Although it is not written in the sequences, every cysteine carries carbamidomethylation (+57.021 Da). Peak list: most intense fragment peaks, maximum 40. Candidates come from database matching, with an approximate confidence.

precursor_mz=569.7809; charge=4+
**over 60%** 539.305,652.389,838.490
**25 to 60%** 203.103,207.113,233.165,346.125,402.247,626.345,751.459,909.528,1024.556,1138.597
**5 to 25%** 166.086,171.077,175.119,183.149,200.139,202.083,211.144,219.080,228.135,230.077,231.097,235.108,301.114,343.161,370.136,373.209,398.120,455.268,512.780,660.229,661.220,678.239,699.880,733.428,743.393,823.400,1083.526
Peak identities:
y1 175.12
y3 402.25
y4 539.31
y5 652.39
y6 751.46
y7 838.49
y8 909.53
y8++ 455.27
y9 1024.56
y9++ 512.78
y10 1138.60
y11++ 626.35
y12++ 699.88
y13++ 743.39
b2 231.10
b3 346.13
b6 678.24
b6-H2O 660.23
b6-NH3 661.22
a2 203.10
int(NL-CO) 200.14
int(SN) 202.08
int(SF-CO) 207.11
int(MS) 219.08
int(NL) 228.14
int(ND) 230.08
int(SF) 235.11
int(NDA) 301.11
int(LND) 343.16
Rank 1: TEDMSNLSFLNDASVLHNLR (prob. 99%)
Mods: none; Elemental formula: C96H154N28O34S; Bonds covered: 15 of 19; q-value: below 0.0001; Neutral mass: 2275.094 Da

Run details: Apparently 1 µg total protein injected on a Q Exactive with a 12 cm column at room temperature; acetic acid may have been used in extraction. For digestion, trypsin was used. Acquired with HCD fragmentation.